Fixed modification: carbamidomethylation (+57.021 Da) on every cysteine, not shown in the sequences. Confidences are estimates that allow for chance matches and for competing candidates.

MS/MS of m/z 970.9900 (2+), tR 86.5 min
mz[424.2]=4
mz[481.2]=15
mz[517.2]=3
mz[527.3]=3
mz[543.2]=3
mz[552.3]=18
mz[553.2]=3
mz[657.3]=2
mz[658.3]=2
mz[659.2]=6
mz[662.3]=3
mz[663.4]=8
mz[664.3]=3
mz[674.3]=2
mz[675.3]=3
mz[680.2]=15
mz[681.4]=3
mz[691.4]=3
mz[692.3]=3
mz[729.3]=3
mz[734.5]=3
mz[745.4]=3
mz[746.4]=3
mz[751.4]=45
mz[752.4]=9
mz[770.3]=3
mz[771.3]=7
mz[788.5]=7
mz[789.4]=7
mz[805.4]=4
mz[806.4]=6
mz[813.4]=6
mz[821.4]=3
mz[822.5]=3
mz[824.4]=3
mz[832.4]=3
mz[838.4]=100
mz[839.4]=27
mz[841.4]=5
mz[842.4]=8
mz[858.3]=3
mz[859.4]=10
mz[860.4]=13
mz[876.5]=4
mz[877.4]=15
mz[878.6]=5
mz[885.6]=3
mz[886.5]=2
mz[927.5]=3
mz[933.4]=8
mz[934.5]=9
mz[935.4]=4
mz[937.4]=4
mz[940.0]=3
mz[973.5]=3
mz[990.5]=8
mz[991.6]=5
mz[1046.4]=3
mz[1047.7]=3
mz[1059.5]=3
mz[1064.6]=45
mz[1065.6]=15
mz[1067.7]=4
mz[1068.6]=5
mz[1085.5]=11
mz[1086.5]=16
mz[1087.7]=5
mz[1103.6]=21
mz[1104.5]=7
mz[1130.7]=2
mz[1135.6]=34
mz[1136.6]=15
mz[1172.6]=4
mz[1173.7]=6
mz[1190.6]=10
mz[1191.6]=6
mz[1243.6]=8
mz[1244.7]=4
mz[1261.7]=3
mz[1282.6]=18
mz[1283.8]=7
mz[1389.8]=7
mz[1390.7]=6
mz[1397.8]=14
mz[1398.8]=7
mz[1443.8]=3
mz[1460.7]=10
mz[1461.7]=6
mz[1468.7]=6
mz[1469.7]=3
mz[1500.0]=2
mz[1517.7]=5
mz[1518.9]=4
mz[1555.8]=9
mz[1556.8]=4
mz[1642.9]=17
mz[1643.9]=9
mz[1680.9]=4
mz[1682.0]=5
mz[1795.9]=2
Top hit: NALSSADFAILSAQAGYNK
ID confidence: 99%
Modifications: none
Elemental formula: C85H133N23O29
Error: +0.8 ppm
Bonds covered: 15 of 18
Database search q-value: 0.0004
Source protein: P60-like lipoprotein (mhp364, Q600U0)
Position in protein: 121-139
Species: Mesomycoplasma hyopneumoniae
Fragment annotation:
m/z 424.2: y3
m/z 481.2: y4
m/z 552.3: y5
m/z 680.2: y6
m/z 751.4: y7
m/z 838.4: y8
m/z 1064.6: y10
m/z 1135.6: y11
m/z 1282.6: y12
m/z 1397.8: y13
m/z 1468.7: y14
m/z 1555.8: y15
m/z 1642.9: y16
m/z 659.2: b7
m/z 806.4: b8
m/z 877.4: b9
m/z 990.5: b10
m/z 1103.6: b11
m/z 1190.6: b12
m/z 1261.7: b13
m/z 1389.8: b14
m/z 1460.7: b15
m/z 1517.7: b16
m/z 1680.9: b17
m/z 662.3: y6-H2O
m/z 821.4: y8-NH3
m/z 933.4: y9-H2O
m/z 934.5: y9-NH3
m/z 527.3: b6-NH3
m/z 859.4: b9-H2O
m/z 860.4: b9-NH3
m/z 973.5: b10-NH3
m/z 1085.5: b11-H2O
m/z 1086.5: b11-NH3
m/z 1172.6: b12-H2O
m/z 1243.6: b13-H2O
m/z 1443.8: b15-NH3
m/z 553.2: y5 isotope
m/z 681.4: y6 isotope
m/z 752.4: y7 isotope
m/z 839.4: y8 isotope
m/z 935.4: y9-NH3 isotope
m/z 991.6: b10 isotope
m/z 1065.6: y10 isotope
m/z 1087.7: b11-NH3 isotope
m/z 1104.5: b11 isotope
m/z 1136.6: y11 isotope
m/z 1191.6: b12 isotope
m/z 1283.8: y12 isotope
m/z 1390.7: b14 isotope
m/z 1398.8: y13 isotope
m/z 1461.7: b15 isotope
m/z 1469.7: y14 isotope
m/z 1518.9: b16 isotope
m/z 1556.8: y15 isotope
m/z 1643.9: y16 isotope
m/z 1682.0: b17 isotope

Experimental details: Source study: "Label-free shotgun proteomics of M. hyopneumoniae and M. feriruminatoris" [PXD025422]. Organisms in this study: Mesomycoplasma hyopneumoniae 232 and Mycoplasma feriruminatoris. enzyme=trypsin. Fragment spectra were generated by CID and measured on LTQ Orbitrap Velos. Low-resolution MS/MS; allow 0.5 m/z on fragment masses.